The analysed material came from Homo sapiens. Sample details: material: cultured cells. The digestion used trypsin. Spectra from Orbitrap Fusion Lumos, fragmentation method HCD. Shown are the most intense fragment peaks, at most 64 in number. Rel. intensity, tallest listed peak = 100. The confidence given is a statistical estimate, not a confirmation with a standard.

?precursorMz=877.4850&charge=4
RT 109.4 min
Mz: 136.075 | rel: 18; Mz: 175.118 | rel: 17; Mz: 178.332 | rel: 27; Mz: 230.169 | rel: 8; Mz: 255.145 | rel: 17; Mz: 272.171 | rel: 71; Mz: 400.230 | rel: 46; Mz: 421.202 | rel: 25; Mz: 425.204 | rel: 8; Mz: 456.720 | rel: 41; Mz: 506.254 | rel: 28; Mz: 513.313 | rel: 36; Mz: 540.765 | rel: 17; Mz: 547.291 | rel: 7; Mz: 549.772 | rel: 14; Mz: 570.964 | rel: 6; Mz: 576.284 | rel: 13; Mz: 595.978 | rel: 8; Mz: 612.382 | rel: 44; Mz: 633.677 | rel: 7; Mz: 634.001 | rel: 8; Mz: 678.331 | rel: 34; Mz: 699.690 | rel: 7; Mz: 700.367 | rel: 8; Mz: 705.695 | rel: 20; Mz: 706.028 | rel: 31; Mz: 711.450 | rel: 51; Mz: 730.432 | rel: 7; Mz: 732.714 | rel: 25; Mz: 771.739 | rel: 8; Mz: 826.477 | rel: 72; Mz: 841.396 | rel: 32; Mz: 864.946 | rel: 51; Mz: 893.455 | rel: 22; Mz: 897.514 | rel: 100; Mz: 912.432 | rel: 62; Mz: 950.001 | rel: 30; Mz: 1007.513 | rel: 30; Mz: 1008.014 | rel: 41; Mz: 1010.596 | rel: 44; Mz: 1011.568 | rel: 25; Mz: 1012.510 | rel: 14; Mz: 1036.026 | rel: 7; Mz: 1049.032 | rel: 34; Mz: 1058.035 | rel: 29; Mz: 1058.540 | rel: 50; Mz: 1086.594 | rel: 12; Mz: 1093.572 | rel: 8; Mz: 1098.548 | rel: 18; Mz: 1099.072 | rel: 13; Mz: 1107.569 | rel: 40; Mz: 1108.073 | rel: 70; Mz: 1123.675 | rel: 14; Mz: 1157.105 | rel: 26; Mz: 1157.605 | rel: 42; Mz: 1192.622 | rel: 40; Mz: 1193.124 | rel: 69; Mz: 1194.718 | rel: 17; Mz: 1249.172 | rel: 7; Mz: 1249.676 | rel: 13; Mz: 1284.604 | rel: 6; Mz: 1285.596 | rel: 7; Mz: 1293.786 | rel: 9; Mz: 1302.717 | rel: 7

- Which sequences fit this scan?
  [TMT6plex]-DTTMYAVSADSK[TMT6plex]GLDTVVALLADVVLQPR (confidence 0.99)

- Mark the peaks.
  175.118	y1
272.171	y2
400.230	y3
513.313	y4
612.382	y5
711.450	y6
826.477	y7
897.514	y8
1010.596	y9
1123.675	y10
1194.718	y11
1293.786	y12
547.291	b3
678.331	b4
841.396	b5
912.432	b6
1284.604	b10
864.946	b12^2
893.455	b13^2
950.001	b14^2
1007.513	b15^2
1058.035	b16^2
1107.569	b17^2
1157.105	b18^2
1192.622	b19^2
1249.172	b20^2
255.145	y2-NH3
1049.032	b16-H2O^2
136.075	imm Y
230.169	tag ion
1008.014	b15^2 isotope
1058.540	b16^2 isotope
1108.073	b17^2 isotope
1157.605	b18^2 isotope
1193.124	b19^2 isotope
1249.676	b20^2 isotope
1285.596	b10 isotope

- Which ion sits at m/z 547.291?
  Ion: b3. m/z: 547.291. Corresponds to the first 3 residues (DTT), charge 1+.